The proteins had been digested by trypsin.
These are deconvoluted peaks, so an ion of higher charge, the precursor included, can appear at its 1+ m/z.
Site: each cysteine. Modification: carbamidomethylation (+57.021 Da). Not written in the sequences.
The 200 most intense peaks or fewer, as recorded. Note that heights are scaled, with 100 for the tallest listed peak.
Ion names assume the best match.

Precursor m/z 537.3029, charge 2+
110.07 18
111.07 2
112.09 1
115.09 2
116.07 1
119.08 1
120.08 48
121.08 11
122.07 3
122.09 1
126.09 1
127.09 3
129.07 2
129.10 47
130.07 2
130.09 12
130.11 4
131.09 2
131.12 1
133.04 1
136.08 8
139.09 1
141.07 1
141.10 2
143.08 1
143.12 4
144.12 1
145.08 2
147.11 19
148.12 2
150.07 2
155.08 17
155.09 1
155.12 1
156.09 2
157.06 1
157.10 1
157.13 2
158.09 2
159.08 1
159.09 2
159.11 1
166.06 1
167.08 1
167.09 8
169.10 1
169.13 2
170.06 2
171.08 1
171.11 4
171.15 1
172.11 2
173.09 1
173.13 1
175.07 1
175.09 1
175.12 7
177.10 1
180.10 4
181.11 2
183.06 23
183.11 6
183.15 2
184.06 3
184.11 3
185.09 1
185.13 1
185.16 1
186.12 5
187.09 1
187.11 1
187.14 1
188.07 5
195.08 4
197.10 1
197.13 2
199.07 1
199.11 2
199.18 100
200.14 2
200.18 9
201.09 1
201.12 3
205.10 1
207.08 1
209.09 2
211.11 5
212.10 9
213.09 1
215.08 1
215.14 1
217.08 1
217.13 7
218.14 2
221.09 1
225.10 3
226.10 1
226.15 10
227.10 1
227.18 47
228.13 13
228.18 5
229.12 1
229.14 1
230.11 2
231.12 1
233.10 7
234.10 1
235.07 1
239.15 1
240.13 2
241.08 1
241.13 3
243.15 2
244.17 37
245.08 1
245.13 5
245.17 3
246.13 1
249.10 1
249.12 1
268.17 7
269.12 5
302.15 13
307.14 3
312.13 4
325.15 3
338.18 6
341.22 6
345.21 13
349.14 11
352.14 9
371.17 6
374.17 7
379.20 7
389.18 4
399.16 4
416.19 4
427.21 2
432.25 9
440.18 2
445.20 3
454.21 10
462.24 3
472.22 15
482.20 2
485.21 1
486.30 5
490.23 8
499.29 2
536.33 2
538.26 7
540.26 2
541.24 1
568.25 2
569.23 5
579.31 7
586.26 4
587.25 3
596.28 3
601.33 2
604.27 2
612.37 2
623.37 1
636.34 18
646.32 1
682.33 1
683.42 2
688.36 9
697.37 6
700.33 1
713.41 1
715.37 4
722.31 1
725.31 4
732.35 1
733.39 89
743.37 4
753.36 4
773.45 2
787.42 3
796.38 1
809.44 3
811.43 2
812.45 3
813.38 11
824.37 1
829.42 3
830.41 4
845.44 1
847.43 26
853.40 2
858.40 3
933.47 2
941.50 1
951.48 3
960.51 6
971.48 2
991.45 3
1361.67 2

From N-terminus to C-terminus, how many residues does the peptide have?
Its length is 10 residues.

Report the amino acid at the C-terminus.
K, that is, lysine.

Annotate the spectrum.
147.11 = y1+ +K; 244.17 = y2+ +P; 345.21 = y3+ +T; 432.25 = y4+ +S; 579.31 = y5+ +F; 636.34 = y6+ +G; 733.39 = y7+ +P; 847.43 = y8+ +N; 960.51 = y9+ +L; 227.18 = b2+ +IL; 341.22 = b3+ +N; 129.10 = y1-H2O+; 130.09 = y1-NH3+; 226.15 = y2-H2O+; 715.37 = y7-H2O+; 829.42 = y8-H2O+; 830.41 = y8-NH3+; 199.18 = a2+; 127.09 = internal PG-CO; 155.08 = internal PG; 171.11 = internal TP-CO; 177.10 = internal GF-CO; 184.11 = internal NP-CO; 199.11 = internal TP; 200.14 = internal LN-CO; 205.10 = internal GF; 212.10 = internal NP; 228.13 = internal LN; 269.12 = internal NPG; 302.15 = internal PGF; 389.18 = internal PGFS; 416.19 = internal NPGF; 490.23 = internal PGFST; 120.08 = F immonium; 121.08 = F immonium isotope; 122.09 = F immonium 2nd isotope; 130.11 = y1-H2O+ isotope; 131.09 = y1-NH3+ isotope; 148.12 = y1+ isotope; 156.09 = internal PG isotope; 200.18 = a2+ isotope; 228.18 = b2+ isotope; 229.14 = internal LN isotope; 245.17 = y2+ isotope

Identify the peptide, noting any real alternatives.
ILNPGFSTPK
Estimated confidence: very strong, 99%